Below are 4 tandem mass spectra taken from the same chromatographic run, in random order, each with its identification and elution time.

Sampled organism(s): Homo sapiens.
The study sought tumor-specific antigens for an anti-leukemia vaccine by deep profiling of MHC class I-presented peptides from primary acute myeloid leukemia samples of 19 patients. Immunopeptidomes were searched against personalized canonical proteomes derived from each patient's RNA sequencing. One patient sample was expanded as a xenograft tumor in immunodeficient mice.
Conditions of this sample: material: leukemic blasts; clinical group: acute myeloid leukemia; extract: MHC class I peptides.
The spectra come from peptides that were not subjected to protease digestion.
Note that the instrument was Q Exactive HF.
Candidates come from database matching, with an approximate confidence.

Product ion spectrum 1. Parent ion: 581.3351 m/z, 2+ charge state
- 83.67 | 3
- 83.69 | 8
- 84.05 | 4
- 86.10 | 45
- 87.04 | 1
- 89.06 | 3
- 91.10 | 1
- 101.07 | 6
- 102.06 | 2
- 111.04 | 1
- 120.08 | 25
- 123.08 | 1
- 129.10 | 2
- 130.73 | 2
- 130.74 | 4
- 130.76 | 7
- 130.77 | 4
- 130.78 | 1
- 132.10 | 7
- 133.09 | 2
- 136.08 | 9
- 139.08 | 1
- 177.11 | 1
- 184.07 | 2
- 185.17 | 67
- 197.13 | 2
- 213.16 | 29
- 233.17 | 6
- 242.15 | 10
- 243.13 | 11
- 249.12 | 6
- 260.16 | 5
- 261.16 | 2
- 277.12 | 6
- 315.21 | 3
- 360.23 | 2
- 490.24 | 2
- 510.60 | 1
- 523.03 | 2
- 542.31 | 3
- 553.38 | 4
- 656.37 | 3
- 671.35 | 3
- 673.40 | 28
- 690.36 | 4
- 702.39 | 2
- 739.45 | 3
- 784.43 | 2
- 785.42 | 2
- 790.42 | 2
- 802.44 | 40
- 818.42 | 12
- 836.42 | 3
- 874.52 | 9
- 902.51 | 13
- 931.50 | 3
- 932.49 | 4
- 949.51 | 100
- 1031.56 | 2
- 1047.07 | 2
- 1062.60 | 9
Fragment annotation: y1+ +L = 132.10 | y2+ +Q = 260.16 | y6+ = 673.40 | y7+ +E = 802.44 | y8+ +F = 949.51 | y9+ +L = 1062.60 | b2+ +VL = 213.16 | b3+ +F = 360.23 | b6+ +EGR = 702.39 | b8+ +TV = 902.51 | y2-H2O+ = 242.15 | y2-NH3+ = 243.13 | y6-NH3+ = 656.37 | y7-H2O+ = 784.43 | y8-H2O+ = 931.50 | y8-NH3+ = 932.49 | a2+ = 185.17 | a8+ = 874.52 | int LF-CO = 233.17 | int FE-CO = 249.12 | int LF = 261.16 | int FE = 277.12 | int FEGR = 490.24 | Imm-E-H2O = 84.05 | Imm-L/I = 86.10 | Imm-Q = 101.07 | Imm-E = 102.06 | Imm-F = 120.08
Hits:
* VLFEGRTVQL - secure, 99%
RT: 80.9 min

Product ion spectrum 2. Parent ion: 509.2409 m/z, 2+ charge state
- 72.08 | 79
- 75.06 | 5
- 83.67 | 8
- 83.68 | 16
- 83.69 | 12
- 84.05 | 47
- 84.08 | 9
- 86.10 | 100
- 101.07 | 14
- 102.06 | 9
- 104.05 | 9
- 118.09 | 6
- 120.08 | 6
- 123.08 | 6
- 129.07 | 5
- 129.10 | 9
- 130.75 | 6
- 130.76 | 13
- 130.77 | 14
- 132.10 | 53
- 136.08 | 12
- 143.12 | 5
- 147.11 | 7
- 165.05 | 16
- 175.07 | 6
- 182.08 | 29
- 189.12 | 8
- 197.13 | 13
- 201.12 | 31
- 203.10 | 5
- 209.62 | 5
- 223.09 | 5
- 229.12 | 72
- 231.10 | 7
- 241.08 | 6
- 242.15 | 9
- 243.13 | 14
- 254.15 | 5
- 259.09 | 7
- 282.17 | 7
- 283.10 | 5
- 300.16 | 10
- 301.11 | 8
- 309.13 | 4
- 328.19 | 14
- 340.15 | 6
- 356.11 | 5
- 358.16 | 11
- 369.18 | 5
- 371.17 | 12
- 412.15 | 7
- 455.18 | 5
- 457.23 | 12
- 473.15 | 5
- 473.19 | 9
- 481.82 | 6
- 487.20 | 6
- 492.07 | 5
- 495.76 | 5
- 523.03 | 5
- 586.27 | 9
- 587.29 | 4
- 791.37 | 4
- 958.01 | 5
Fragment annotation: y1+ +L = 132.10 | b2+ +VE = 229.12 | b3+ +V = 328.19 | b4+ +E = 457.23 | b5+ +E = 586.27 | y2-H2O+ = 242.15 | y2-NH3+ = 243.13 | y3-NH3+ = 300.16 | a2+ = 201.12 | int EE-CO = 231.10 | int EE-H2O = 241.08 | int EE = 259.09 | int DGQ = 301.11 | int EVE-H2O = 340.15 | int EVE = 358.16 | int VEED = 473.19 | int EVEE = 487.20 | Imm-V = 72.08 | Imm-E-H2O = 84.05 | Imm-L/I = 86.10 | Imm-Q = 101.07 | Imm-E = 102.06
Hits:
* VEVEEDGQL - secure, 99%
RT: 47.1 min

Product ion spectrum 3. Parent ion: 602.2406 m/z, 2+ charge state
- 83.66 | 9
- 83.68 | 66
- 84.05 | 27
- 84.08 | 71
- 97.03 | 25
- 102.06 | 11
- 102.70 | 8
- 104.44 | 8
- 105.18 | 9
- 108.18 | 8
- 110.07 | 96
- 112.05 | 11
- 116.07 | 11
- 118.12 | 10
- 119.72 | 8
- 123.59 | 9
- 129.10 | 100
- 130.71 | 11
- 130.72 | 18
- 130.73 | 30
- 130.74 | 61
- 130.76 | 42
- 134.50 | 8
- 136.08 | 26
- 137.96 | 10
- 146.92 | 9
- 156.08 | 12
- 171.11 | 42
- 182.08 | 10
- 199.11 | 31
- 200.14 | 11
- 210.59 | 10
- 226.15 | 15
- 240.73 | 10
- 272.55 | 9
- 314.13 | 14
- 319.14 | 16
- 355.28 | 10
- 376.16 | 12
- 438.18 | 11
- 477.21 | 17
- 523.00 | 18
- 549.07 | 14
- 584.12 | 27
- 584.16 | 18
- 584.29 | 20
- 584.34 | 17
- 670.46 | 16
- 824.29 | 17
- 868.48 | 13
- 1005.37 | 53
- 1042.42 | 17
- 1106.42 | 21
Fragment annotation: y1+ +Y = 182.08 | y2+ +H = 319.14 | y3+ +G = 376.16 | y4+ +T = 477.21 | y8+ = 1005.37 | y9+ +T = 1106.42 | b2+ +PT = 199.11 | b3+ +D = 314.13 | a2+ = 171.11 | Imm-E-H2O = 84.05 | Imm-E = 102.06 | Imm-H = 110.07 | Imm-Y = 136.08
Hits:
* PTDM[+15.9949]EHTGHY - secure, 99%
RT: 12.5 min

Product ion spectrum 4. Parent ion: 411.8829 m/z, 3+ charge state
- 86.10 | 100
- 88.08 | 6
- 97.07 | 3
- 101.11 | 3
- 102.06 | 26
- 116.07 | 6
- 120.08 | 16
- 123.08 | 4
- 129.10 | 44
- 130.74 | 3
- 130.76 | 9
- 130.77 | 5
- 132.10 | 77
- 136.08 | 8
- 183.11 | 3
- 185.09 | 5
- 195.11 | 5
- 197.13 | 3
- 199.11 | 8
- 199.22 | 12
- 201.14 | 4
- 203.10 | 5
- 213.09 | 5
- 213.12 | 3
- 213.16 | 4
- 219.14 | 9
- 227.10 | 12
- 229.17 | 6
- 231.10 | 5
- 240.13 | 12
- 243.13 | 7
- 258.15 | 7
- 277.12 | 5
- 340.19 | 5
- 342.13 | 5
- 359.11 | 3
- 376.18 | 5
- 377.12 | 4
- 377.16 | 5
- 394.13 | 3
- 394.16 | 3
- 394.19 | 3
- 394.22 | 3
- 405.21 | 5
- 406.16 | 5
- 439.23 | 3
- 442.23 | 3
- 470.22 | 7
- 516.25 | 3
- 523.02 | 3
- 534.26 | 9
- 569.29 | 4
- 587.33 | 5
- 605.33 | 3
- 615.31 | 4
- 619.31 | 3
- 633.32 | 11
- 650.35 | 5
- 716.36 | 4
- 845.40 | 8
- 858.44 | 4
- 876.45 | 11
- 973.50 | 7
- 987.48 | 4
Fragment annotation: y1+ +L = 132.10 | b2+ +KE = 258.15 | b3+ +F = 405.21 | b4+ +E = 534.26 | b5+ +V = 633.32 | b7+ +KD = 876.45 | b8+ +P = 973.50 | y2-H2O+ = 243.13 | y3-H2O+ = 340.19 | b2-H2O+ = 240.13 | b4-H2O+ = 516.25 | b5-H2O+ = 615.31 | b7-H2O+ = 858.44 | a1+ = 101.11 | a5+ = 605.33 | int DP-CO = 185.09 | int PE-CO = 199.11 | int DP = 213.09 | int PE = 227.10 | int EF = 277.12 | int DPE = 342.13 | int EFE = 406.16 | int KDPE = 470.22 | Imm-L/I = 86.10 | Imm-E = 102.06 | Imm-F = 120.08
Hits:
* KEFEVKDPEL - secure, 99%
RT: 57.8 min